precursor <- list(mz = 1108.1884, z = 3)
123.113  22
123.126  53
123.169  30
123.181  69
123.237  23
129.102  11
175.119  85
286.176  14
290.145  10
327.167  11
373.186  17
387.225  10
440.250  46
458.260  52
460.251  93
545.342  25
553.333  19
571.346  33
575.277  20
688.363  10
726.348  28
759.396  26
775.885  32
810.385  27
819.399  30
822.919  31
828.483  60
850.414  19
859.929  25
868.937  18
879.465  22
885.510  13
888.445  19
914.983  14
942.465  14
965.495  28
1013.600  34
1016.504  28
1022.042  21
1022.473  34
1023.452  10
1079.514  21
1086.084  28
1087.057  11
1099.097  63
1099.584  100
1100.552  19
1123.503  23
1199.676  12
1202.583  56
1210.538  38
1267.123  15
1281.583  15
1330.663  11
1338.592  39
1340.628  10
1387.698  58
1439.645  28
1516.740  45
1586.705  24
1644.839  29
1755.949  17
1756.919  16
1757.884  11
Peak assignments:
* 175.119 = y1 +R
* 545.342 = y5
* 850.414 = y8 +SCD
* 1022.473 = y10 +GD
* 1123.503 = y11 +T
* 1210.538 = y12 +S
* 1281.583 = y13 +A
* 1338.592 = y14 +G
* 1439.645 = y15 +T
* 1586.705 = y16 +F
* 1079.514 = b10
* 726.348 = b13^2 +PFQ
* 775.885 = b14^2 +V
* 819.399 = b15^2 +S
* 868.937 = b16^2 +V
* 942.465 = b17^2 +F
* 1100.552 = b21^2
* 373.186 = y7-H2O^2
* 810.385 = b15-H2O^2
* 859.929 = b16-H2O^2
* 286.176 = a3
Matches:
- IAEAEHEKGNPFQVSVFTGASTGDSCDGILSR 90%
Formula: C141H220N40O51S
Calculated monoisotopic mass: 3321.5572 Da
Mass error: -4.2 ppm
Cleavages seen: 14 of 31
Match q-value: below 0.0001
Protein: Succinate CoA transferase (Amuc_0206, B2UMA1)
Position in protein: 42-73
Precursor neutral mass: 3321.543 Da
Probable co-eluting peptide: TALTAIKEGKWQEALDAVDR [z=2] - y2 290.145, b4 387.225, b5 458.260, y4 460.251, b6 571.346, y5 575.277, y6 688.363, y7 759.396, b8 828.483, b9 885.510, y8 888.445, b10 1013.600, y9 1016.504, b11 1199.676, y10 1202.583, y12 1387.698, y13 1516.740, y14 1644.839

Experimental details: The sample originates from Akkermansia muciniphila ATCC BAA-835. Recorded for this sample: strain: MucT (ATCC BAA-835); material: cells; medium: basal medium; treatment: vehicle control; time: 12 h. enzyme=trypsin. Acquired on Orbitrap Exploris 480 with HCD.